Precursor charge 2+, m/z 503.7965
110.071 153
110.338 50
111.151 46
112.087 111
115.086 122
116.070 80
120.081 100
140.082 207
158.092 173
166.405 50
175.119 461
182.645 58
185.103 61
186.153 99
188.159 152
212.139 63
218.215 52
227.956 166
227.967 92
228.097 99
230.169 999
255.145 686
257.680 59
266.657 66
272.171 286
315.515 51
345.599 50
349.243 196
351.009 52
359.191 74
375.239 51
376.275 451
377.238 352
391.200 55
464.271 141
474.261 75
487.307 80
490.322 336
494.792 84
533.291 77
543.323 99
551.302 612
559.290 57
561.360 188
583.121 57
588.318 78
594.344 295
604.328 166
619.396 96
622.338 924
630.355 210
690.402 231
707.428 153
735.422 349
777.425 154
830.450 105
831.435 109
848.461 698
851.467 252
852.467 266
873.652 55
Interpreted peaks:
* 175.12 = y1 +R
* 272.17 = y2 +P
* 543.32 = y5 +SAL
* 630.36 = y6 +S
* 377.24 = b1 +[TMT6plex]-F
* 464.27 = b2 +S
* 551.30 = b3 +S
* 622.34 = b4 +A
* 735.42 = b5 +L
* 158.09 = y1-NH3
* 255.15 = y2-NH3
* 533.29 = b3-H2O
* 604.33 = b4-H2O
* 349.24 = a1
* 594.34 = a4
* 707.43 = a5
* 494.79 = precursor-H2O 2+
* 359.19 = internal SSAL
* 112.09 = immonium R-NH3
* 120.08 = immonium F
* 230.17 = tag ion
Peptide: [TMT6plex]-FSSALPR
Est. probability: 99%
Modifications: a TMT 6/10/11-plex tag on the N-terminus
Elemental formula: C43[13C]4H76N11[15N]O12
Calculated monoisotopic mass: 1005.5810 Da
Precursor error: -2.6 ppm
Explained intensity: 56%
Bonds covered: 6 of 6
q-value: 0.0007
Order taken from the database: none

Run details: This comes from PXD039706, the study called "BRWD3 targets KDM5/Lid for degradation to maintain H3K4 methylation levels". The specimen is from Drosophila melanogaster. The sample: material: embryos; time: 18-24 h after egg laying; extract: anti-HA immunoprecipitation; mixed conditions: BRWD3-HA IP and Oregon-R control IP, 3 replicates each. The enzyme used for digestion was trypsin. The mass spectrometer used was Orbitrap Fusion, with HCD as the fragmentation method.